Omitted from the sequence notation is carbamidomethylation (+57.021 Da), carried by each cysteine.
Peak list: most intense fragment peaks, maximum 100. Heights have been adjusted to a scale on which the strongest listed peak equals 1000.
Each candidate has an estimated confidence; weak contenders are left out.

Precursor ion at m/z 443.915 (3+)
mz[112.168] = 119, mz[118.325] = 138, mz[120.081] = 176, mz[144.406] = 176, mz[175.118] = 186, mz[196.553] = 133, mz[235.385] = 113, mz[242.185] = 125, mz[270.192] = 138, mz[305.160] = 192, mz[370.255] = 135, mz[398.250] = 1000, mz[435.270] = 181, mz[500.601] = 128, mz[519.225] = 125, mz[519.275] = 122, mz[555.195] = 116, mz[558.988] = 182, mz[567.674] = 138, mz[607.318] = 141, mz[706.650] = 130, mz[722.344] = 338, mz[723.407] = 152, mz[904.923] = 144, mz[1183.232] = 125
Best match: RLQPLDGDIFR
Probability correct: 99%
Mods: none
Formula: C59H96N18O17
Calculated mass: 1328.7201 Da
Cleavages seen: 6 of 10
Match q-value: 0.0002
From protein: Regucalcin (RGN, A0A671YSJ5)
Taxon: Sparus aurata
Precursor neutral mass: 1328.723 Da
Labelled peaks: 175.12 = y1, 435.27 = y3, 607.32 = y5, 722.34 = y6, 270.19 = b2, 398.25 = b3, 723.41 = b6, 305.16 = y2-NH3, 370.26 = a3, 120.08 = Imm-F

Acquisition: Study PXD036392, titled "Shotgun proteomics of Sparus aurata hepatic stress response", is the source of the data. Source species: Sparus aurata. Label-free shotgun proteomics of gilthead seabream liver to characterise the hepatic stress response. Three separate trials (overcrowding, repeated net handling with air exposure, and hypoxia) each compared a control group with a challenged group in triplicate tanks, with two fish sampled per tank. Sample details: material: liver; trial: net handling; time: 45 days. The protein sample was treated with trypsin for digestion. Note that the instrument was Q Exactive.